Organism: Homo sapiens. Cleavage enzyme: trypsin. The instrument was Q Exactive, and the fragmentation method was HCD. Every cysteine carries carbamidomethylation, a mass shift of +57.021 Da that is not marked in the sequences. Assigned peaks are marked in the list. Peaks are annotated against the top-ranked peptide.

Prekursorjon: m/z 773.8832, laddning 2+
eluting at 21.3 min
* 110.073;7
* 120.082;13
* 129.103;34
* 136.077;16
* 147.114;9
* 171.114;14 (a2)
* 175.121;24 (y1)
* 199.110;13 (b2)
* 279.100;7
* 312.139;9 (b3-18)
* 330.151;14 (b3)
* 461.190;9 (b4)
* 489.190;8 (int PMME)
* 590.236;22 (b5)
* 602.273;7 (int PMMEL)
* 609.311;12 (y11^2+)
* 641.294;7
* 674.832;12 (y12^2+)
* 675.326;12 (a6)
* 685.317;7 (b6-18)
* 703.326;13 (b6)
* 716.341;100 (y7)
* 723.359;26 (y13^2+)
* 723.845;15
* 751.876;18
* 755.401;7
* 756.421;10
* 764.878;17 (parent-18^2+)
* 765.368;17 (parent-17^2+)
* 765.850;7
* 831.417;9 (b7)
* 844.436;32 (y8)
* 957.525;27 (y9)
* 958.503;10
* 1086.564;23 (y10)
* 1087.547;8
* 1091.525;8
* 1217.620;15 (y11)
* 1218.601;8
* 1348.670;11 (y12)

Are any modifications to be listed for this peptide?
Modifications to report: none.

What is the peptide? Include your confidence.
TPMMELKPNAGSDR (firm)